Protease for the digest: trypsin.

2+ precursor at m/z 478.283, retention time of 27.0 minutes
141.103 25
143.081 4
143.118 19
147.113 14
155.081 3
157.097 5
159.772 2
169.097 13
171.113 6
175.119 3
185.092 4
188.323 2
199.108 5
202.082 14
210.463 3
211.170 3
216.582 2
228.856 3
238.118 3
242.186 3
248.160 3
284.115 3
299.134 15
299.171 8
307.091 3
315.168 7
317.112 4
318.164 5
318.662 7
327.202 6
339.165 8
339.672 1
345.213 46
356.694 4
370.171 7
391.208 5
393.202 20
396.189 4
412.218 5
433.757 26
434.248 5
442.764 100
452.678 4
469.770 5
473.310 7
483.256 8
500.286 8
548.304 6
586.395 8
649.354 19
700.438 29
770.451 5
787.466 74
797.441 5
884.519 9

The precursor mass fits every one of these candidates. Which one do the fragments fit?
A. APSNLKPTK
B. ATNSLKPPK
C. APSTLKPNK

Candidate A: APSNLKPTK.

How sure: 99%
Labelled peaks: 141.103 a2+ | 147.113 y1+ | 157.097 PS-CO internal | 169.097 b2+ | 171.113 PT-CO internal | 185.092 PS internal | 199.108 PT internal | 202.082 SN internal | 238.118 b3-H2O+ | 242.186 LK internal | 248.160 y2+ | 299.134 PSN internal | 315.168 SNL internal | 327.202 y3-H2O+ | 345.213 y3+ | 370.171 b4+ | 412.218 PSNL internal | 433.757 y8-H2O++ | 434.248 y8-NH3++ | 442.764 y8++ | 469.770 precursor-NH3++ | 473.310 y4+ | 483.256 b5+ | 586.395 y5+ | 700.438 y6+ | 787.466 y7+ | 884.519 y8+